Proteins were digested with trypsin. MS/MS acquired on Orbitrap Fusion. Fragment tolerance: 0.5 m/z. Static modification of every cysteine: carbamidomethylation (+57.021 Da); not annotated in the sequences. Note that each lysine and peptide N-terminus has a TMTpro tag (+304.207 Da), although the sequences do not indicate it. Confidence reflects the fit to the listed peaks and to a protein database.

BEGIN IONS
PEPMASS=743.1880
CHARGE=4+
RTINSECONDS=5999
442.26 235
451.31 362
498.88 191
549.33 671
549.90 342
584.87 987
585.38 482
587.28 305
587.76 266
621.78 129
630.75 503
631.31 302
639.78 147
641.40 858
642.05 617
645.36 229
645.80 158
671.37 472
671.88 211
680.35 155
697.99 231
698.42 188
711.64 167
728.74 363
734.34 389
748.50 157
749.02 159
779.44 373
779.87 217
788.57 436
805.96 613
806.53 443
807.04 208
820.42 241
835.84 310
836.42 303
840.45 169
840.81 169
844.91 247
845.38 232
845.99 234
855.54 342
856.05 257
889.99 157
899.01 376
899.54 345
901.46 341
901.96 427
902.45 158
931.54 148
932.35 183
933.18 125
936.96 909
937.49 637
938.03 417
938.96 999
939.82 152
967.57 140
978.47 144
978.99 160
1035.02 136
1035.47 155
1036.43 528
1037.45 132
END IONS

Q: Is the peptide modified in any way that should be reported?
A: No, none.

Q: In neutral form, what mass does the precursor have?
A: The expression (m/z − 1.00728) × 4 evaluates to 2968.723 Da.

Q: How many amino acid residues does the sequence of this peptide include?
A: A total of 18 residues.

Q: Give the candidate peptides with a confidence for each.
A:
1. ICIESEHSVDTLLATLKK (0.99)

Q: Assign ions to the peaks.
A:
451.31 y1+
498.88 y3++
587.28 b7++
680.35 b9++
697.99 y7++
788.57 b11++
805.96 y9++
820.42 b4+
844.91 b12++
855.54 y10++
899.01 y11++
901.96 b13++
936.96 b14++
967.57 y12++
1036.43 b6+
1037.45 b6+ isotope

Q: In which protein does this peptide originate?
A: Copper transport protein ATOX1 (ATOX1, H9Z3B8), residues 40 to 57; number of other genes with the same peptide: 1.

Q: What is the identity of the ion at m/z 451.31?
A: m/z 451.31 represents y1+, namely the last residue (K), charge 1+.